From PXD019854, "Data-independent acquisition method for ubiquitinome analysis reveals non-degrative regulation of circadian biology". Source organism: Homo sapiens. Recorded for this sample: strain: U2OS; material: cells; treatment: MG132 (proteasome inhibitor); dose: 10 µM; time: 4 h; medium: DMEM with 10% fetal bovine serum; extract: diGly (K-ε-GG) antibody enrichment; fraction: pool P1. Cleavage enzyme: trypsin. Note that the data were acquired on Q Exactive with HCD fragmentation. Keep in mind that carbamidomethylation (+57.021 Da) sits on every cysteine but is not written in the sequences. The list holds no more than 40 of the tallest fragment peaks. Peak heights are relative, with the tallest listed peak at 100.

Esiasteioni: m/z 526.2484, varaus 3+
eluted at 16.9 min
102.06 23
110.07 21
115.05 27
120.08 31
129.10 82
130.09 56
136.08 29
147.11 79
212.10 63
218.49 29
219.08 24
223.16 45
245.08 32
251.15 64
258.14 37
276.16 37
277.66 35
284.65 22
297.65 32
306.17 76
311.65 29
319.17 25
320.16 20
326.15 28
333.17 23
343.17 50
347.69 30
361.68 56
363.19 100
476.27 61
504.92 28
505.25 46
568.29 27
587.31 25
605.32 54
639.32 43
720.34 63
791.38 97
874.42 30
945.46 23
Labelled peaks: y1 +K (147.11) | y2 +E (276.16) | y3 +S (363.19) | y4 +L (476.27) | y5 +E (605.32) | y6 +D (720.34) | y7 +A (791.38) | b2 +PN (212.10) | b3 +N (326.15) | b4 +K(gg) (568.29) | b4 2+ (284.65) | b5 +A (639.32) | b5 2+ (320.16) | y1-H2O (129.10) | y1-NH3 (130.09) | y2-H2O (258.14) | y5-H2O (587.31) | y8-CH4SO (874.42) | y9-CH4SO (945.46) | b5-NH3 2+ (311.65) | precursor-CH4SO 3+ (504.92) | internal-AM(ox) (219.08) | internal-DE (245.08) | imm. E (102.06) | precursor-CH4SO 3+ M+1 (505.25)
Candidate peptides:
  PNNK(gg)AM(ox)ADELSEK (0.99)
Elemental formula: C63H105N19O26S
Calculated monoisotopic mass: 1575.7199 Da
Intensity explained: 66%
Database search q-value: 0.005
Observed mass: 1575.723 Da
Stretches of unproven order: P1-N2